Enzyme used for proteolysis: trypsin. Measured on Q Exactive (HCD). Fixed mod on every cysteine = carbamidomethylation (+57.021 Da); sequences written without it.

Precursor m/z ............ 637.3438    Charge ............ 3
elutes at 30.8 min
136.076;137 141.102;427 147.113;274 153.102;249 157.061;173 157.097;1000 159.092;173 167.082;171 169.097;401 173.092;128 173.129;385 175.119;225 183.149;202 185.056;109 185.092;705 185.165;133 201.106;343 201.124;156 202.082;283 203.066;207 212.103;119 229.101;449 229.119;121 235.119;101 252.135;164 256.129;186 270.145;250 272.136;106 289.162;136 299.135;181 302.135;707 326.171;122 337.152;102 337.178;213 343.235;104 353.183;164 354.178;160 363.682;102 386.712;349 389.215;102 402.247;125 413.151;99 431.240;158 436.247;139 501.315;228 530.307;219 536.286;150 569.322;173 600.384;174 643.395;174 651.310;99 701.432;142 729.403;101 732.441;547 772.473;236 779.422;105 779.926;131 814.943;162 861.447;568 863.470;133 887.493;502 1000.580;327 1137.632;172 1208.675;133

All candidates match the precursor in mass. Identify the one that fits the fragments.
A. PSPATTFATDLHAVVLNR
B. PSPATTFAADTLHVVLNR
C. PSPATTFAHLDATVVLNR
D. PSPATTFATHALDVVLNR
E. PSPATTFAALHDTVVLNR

Answer: C
b and y ion matches: 13 for A, 13 for B, 17 for C, 13 for D and 14 for E.

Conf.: 0.99
Peak assignments: a2 157.097, b2-H2O 167.082, y1 175.119, b2 185.092, internal PAT-H2O 252.135, internal SPA 256.129, internal PAT 270.145, y2-NH3 272.136, y2 289.162, b4 353.183, y3 402.247, y4 501.315, y10(2+) 569.322, y5 600.384, y6 701.432, y7 772.473, y14(2+) 779.422, y14(2+) iso1 779.926, y15(2+) 814.943, y16(2+) 863.470, y8 887.493, y9 1000.580, y10 1137.632, y11 1208.675